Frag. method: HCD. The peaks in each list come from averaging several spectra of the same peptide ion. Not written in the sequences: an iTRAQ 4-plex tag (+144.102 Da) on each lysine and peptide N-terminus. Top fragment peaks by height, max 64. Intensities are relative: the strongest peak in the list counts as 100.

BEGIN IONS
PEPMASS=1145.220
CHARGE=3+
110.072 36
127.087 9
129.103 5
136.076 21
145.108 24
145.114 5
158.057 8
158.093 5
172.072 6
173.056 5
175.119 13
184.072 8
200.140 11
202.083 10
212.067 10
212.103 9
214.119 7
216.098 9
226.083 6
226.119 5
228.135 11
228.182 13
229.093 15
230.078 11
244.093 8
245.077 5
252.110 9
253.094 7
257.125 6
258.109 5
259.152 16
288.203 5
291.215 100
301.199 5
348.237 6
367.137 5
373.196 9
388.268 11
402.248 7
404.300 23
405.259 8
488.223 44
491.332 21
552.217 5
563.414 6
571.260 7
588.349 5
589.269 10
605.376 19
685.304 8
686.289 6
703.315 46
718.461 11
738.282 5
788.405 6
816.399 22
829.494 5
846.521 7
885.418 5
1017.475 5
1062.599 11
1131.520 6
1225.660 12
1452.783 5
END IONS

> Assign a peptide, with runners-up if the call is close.
NNDTNISNNINGEANDHNIYSEQLNSLK
Match probability: 0.99

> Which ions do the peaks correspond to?
291.22 y1
404.30 y2
491.33 y3
605.38 y4
718.46 y5
846.52 y6
1062.60 y8
1225.66 y9
1452.78 y11
259.15 b1
373.20 b2
488.22 b3
589.27 b4
703.32 b5
816.40 b6
1017.48 b8
1131.52 b9
588.35 y4-NH3
829.49 y6-NH3
571.26 b4-H2O
685.30 b5-H2O
686.29 b5-NH3
885.42 b7-H2O
788.41 a6
172.07 internal NG
184.07 internal SN-H2O
200.14 internal NI-CO
202.08 internal SN
216.10 internal TN
228.14 internal NI
229.09 internal NN
230.08 internal ND
252.11 internal HN
253.09 internal DH
258.11 internal EQ
367.14 internal NDH
110.07 H immonium
136.08 Y immonium
145.11 intact tag

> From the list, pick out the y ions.
y1, y2, y3, y4, y5, y6, y8, y9 and y11.

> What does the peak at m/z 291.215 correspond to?
Assignment for m/z 291.215: y1, i.e. the last residue (K), charge 1+.